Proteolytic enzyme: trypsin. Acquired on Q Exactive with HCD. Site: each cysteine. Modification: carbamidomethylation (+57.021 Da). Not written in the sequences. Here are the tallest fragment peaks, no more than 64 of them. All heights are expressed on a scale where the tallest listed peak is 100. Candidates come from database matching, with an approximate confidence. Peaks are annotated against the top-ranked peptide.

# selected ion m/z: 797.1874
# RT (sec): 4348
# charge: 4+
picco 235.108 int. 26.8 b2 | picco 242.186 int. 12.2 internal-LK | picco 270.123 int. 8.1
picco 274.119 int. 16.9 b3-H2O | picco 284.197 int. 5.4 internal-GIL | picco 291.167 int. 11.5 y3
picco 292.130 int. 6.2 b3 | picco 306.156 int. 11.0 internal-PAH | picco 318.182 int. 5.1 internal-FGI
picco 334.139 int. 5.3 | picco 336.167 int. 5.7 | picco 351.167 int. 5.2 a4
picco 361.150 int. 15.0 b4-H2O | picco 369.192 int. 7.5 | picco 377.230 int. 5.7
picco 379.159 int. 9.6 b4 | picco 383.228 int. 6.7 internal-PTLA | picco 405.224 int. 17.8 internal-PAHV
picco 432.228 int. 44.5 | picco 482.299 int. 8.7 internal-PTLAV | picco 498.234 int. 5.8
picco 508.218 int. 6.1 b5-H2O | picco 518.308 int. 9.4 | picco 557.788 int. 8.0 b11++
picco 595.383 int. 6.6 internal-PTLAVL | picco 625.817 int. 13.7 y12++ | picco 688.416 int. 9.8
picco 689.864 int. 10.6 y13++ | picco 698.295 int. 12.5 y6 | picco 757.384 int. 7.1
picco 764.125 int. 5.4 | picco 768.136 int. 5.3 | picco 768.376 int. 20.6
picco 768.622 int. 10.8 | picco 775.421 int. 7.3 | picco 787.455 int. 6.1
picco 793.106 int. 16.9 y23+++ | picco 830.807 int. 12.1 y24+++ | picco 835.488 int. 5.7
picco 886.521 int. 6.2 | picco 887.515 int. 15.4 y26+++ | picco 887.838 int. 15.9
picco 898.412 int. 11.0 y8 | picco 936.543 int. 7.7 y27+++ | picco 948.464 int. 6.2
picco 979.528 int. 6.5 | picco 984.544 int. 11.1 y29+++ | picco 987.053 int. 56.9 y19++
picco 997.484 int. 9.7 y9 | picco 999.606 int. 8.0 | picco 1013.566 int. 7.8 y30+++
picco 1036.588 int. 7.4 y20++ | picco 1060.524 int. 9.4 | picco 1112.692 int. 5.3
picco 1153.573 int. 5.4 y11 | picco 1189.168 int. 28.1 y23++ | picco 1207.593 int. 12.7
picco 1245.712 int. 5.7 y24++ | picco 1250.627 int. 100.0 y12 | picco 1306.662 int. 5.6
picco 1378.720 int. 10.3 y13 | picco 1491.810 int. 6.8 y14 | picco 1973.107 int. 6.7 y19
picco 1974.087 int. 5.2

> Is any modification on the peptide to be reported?
No, nothing to report.

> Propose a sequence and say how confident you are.
  FSGSFGILPAHVPTLAVLKPGVVTVYEDSGK: confident, 99%

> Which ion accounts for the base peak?
The peak at m/z 1250.627 is assigned to y12, which represents the last 12 residues (PGVVTVYEDSGK), charge 1+.